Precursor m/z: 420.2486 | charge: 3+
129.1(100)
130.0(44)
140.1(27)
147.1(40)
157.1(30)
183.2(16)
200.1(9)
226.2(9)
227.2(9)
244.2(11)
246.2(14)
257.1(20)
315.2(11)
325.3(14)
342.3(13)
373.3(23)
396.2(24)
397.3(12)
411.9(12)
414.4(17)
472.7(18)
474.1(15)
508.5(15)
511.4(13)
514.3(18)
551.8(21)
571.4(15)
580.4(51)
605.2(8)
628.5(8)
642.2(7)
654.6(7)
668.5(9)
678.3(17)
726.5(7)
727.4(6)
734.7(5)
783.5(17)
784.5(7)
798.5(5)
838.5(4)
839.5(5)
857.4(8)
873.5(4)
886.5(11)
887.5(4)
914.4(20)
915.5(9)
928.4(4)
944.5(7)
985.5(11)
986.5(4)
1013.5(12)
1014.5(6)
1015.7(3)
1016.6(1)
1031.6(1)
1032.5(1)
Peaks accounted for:
* 147.1 = y1 +K
* 246.2 = y2 +V
* 873.5 = y7
* 944.5 = y8 +A
* 472.7 = y8++
* 508.5 = y9++ +A
* 551.8 = y10++ +S
* 580.4 = y11++ +G
* 157.1 = b2 +VG
* 244.2 = b3 +S
* 315.2 = b4 +A
* 1013.5 = b10
* 571.4 = y11-H2O++
* 226.2 = b3-H2O
* 129.1 = a2 or y1-H2O
* 414.4 = precursor-H2O+++
* 1014.5 = b10 iso1
Leading candidate: VGSAALRVQMVK
How sure: 99%
PTMs: none | Molecular formula: C54H99N17O15S | Error: +1.0 ppm | Share of listed intensity explained: 45% | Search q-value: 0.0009 | Stretches of unproven order: L6-M10

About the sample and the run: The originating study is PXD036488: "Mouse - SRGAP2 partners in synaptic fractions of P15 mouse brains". This one is from Mus musculus. Conditions of this sample: strain: Swiss; material: brain synaptic membrane fraction; time: postnatal day 15; extract: co-immunoprecipitation, on-bead tryptic digest. Protein digestion was performed with trypsin. The peptide ions were fragmented by HCD; the mass spectrometer was Orbitrap Fusion. Low-resolution MS/MS; allow 0.5 m/z on fragment masses.